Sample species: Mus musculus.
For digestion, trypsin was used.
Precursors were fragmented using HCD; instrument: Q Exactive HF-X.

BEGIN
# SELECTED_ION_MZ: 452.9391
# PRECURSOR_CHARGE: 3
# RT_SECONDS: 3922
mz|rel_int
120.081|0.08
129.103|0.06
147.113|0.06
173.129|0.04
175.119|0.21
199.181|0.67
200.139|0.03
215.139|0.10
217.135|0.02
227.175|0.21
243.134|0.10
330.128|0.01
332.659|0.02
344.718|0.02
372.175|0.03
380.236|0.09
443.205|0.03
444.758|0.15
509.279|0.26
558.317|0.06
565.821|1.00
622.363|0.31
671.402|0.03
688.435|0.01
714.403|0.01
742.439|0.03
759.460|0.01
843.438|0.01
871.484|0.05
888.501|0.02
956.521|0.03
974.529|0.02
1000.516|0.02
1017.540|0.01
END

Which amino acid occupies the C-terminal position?
Arginine, R.

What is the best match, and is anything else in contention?
  LLLEEAIMLRR [high]

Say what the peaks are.
y1 (175.119), a2 (199.181), int. LE-CO (215.139), b2 (227.175), int. LE (243.134), int. EEA (330.128), y5^2 (344.718), int. LEE (372.175), y6^2 (380.236), y7^2 (444.758), y8^2 (509.279), y4-NH3 (558.317), y9^2 (565.821), y10^2 (622.363), y5-NH3 (671.402), y5 (688.435), y6-NH3 (742.439), y6 (759.460), y7-NH3 (871.484), y7 (888.501), y8-NH3 (1000.516)

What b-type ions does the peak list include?
b2.

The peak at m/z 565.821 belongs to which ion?
m/z: 565.821 | Ion: y9^2 | Description: the last 9 residues (LEEAIMLRR), charge 2+

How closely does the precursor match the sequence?
Calculated m/z: 452.9392; error: -0.3 ppm.